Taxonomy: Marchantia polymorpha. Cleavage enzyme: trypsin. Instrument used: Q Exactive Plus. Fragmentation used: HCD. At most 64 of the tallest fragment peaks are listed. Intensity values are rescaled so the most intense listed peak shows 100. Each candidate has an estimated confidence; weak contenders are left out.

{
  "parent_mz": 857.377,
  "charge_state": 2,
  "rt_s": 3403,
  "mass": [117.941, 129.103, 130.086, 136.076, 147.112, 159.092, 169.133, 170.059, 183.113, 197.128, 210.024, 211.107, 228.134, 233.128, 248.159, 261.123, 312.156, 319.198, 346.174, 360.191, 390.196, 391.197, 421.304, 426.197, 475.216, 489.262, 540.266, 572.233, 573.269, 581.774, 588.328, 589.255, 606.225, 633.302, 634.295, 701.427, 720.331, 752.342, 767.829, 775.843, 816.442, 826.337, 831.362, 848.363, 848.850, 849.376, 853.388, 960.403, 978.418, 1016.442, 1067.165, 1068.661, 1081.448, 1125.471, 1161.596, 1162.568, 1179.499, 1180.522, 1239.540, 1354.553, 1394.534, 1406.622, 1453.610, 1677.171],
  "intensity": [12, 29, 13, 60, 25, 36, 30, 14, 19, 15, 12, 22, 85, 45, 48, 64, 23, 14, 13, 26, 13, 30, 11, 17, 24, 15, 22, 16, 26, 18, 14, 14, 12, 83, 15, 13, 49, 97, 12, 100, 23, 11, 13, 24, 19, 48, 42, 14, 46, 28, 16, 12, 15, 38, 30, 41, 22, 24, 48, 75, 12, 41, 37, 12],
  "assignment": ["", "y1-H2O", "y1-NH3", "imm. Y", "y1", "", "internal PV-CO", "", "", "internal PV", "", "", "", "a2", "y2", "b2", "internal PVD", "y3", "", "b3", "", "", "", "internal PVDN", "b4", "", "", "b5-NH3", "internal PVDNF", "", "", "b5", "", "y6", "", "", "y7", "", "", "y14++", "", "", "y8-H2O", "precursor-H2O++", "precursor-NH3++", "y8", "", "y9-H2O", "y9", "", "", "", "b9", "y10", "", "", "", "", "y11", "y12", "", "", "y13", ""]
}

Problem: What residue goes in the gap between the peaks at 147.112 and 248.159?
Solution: It works out to 101.047, which fits threonine (T) (residue mass 101.048).

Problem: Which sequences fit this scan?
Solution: YPVDNFEESPGC[Carbamidomethyl]ATK 0.99

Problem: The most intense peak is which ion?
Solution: You are looking at y14++ at m/z 775.843, which corresponds to the last 14 residues (PVDNFEESPGCATK), charge 2+.